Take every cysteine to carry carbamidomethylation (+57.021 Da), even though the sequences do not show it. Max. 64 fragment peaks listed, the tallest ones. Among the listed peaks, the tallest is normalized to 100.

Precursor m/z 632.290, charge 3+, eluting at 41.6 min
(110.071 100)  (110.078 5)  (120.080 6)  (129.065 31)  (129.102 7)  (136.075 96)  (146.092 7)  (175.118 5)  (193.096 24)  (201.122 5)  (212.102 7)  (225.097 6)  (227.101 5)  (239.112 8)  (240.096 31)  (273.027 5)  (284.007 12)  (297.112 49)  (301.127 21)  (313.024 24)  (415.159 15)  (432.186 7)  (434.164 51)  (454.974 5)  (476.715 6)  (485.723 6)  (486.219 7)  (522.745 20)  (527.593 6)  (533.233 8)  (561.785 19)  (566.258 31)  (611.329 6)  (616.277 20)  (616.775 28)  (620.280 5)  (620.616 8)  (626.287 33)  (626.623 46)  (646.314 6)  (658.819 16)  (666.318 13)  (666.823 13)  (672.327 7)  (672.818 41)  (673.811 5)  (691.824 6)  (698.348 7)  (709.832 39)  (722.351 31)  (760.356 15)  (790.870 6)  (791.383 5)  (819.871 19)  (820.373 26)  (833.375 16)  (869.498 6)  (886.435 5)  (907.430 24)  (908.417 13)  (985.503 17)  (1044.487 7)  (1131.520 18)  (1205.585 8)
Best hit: QQGYSTVSHFNIVHYD
Confidence: confident
Elemental formula: C85H119N23O27
Intensity explained: 74%
Bonds covered: 11 of 15
Source protein: E3 ubiquitin-protein ligase UBR4 (UBR4, Q5T4S7)
Residues: 4874-4889
Species: Homo sapiens
Order not fixed by the main ion series: G3-Y4, T6-V7, Y15-D16
Annotation:
imm H	110.071
imm Y	136.075
y3	434.164
y2	297.112
p-NH3³⁺	626.623
b12-H2O²⁺	672.818
y12²⁺	709.832
p-H2O³⁺	626.287
b2-NH3	240.096
y9²⁺	566.258
b13-H2O²⁺	722.351
b11-NH3²⁺	616.775
y14²⁺+i	820.373
y7	907.430
int(HY)	301.127
b11-H2O²⁺	616.277
y8²⁺	522.745
y14²⁺	819.871
y9	1131.520
b8-H2O	833.375
y6	760.356
y11²⁺+i	666.823
y11²⁺	666.318
y4	533.233
b2-H2O	239.112
y8	1044.487
b9-NH3²⁺	486.219
int(SH)	225.097
b9-H2O²⁺	485.723
b14-H2O²⁺	790.870
y5	646.314
imm F	120.080
b14-NH3²⁺	791.383
int(TV)	201.122

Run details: This one is from Homo sapiens. The fragmentation method was HCD.